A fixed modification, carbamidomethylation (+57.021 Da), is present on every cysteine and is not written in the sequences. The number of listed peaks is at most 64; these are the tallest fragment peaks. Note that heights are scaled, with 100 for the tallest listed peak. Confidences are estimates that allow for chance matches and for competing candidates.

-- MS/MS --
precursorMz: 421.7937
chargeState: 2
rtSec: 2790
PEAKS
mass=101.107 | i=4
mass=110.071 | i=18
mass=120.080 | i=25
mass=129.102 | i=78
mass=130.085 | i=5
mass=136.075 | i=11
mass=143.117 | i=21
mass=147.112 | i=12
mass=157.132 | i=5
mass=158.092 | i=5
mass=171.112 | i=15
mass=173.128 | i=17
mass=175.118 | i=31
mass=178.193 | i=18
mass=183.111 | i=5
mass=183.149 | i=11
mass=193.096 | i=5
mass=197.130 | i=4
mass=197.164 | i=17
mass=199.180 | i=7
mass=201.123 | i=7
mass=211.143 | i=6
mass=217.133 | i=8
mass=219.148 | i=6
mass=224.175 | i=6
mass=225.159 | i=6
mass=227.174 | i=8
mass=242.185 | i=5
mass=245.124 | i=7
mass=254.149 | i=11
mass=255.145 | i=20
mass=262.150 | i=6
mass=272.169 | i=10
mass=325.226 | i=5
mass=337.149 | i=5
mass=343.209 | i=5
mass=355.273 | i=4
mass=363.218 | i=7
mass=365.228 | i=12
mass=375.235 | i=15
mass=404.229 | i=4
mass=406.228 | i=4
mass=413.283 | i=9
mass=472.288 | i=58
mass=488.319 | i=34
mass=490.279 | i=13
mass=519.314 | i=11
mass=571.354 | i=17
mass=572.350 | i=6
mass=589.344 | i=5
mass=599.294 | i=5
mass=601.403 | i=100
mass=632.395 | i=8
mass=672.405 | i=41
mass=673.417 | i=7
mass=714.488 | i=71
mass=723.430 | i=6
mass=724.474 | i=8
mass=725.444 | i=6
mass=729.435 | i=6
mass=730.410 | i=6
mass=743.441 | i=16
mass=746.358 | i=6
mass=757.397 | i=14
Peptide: KLLLLSR, probability 99%
Modifications: none; Monoisotopic mass: 841.5749 Da; Organism: Homo sapiens
Matched peaks: {"y5+": 601.403, "y6+": 714.488, "y4+": 488.319, "y1+": 175.118, "y3+": 375.235, "precursor-NH3++": 413.283, "y2-NH3+": 245.124, "b2-NH3+": 225.159, "y2+": 262.150, "b2-H2O+": 224.175, "b2+": 242.185, "y1-NH3+": 158.092, "a1+": 101.107, "b3+": 355.273}

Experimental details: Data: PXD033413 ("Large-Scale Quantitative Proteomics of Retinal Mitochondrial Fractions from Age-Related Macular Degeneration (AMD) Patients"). Sample source (organism): Homo sapiens. Sample conditions: material: retinal pigment epithelium, organelle-enriched fraction; clinical group: early AMD (Minnesota Grading System stage 2). Proteins were subjected to digestion with trypsin. The spectra were recorded on Orbitrap Fusion Lumos.